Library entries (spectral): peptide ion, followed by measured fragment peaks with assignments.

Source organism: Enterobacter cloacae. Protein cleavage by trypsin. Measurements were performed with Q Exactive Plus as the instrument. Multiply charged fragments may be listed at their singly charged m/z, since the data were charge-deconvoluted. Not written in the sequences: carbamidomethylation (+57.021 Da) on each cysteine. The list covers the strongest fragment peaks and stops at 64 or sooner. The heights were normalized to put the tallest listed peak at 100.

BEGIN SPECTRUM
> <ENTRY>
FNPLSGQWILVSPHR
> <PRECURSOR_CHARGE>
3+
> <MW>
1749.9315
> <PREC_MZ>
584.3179
         m/e    Rel. Int.        label
--------------------------------------
     127.087           10
     129.103           21
     130.065           11
     130.086           12
     136.076           17
     147.113           11
     155.118            4
     157.134           11
     159.092           35        Imm-W
     171.113            8
     172.074            4
     175.087            6
     175.119           35           y1
     183.149           27    int PL-CO
     185.129            7
     185.165            8
     186.088            8       int GQ
     187.143            8
     197.129            5
     199.181            8
     201.123           10       int LS
     211.145           12       int PL
     215.140            9
     217.098           25
     226.119            6
     229.119            6
     234.124            8           a2
     240.134            6
     242.151            4
     245.093           17       b2-NH3
     262.119           26           b2
     272.175            5
     273.119            4      int SGQ
     298.178            6      int PLS
     300.157            4
     312.180            4           y2
     409.231           27           y3
     417.261            3
     454.233            3
     459.205            7
     471.222            4
     483.259           10    int PLSGQ
     496.264           77           y4
     522.274            5
     567.298            5
     595.334           60           y5
     604.339            4
     670.345           13
     708.418          100           y6
     731.392            4
     736.412            4    y13-H2O²⁺
     745.420           10        y13²⁺
     782.421           15
     813.345            5
     821.500           37           y7
     895.509            4
     930.444            4           b8
     931.469            4
    1007.579           23           y8
    1167.664           16
    1185.035            5
    1279.699           23          y11
    1337.668           24
    1520.551            4
END SPECTRUM
Est. probability: 0.99